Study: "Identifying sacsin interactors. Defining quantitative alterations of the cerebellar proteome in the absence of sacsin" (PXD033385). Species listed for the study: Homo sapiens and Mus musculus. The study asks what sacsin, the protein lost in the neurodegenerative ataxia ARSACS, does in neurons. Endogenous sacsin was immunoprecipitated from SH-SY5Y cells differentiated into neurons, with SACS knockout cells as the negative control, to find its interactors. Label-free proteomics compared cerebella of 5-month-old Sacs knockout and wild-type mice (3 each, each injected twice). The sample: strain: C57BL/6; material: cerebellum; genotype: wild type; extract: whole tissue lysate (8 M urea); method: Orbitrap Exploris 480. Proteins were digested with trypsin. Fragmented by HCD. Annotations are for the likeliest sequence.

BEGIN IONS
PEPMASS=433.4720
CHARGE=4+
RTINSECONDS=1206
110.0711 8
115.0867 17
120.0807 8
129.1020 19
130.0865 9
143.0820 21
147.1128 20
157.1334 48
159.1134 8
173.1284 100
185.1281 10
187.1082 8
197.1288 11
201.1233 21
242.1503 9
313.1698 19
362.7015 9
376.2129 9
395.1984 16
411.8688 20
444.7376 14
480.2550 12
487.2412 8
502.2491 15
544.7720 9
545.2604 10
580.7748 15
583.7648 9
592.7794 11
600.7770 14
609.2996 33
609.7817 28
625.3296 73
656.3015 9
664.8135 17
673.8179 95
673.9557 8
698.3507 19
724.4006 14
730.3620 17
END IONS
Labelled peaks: 147.1128 (y1+ +K), 480.2550 (y7++), 544.7720 (y8++ +E), 609.2996 (y9++ +E), 673.8179 (y10++ +E), 730.3620 (y11++ +L), 487.2412 (y11+++), 201.1233 (b2+ +SL), 129.1020 (y1-H2O+), 130.0865 (y1-NH3+), 600.7770 (y9-NH3++), 664.8135 (y10-H2O++), 173.1284 (a2+), 157.1334 (internal LA-CO), 185.1281 (internal LA)
Hits:
1. SLALEEEQRQDREK | 99%
Molecular formula: C70H119N23O28; Matched intensity: 53%; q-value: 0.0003; Organism: Mus musculus; Measured neutral mass: 1729.859 Da; Order taken from the database: S1-L2, Q8-E13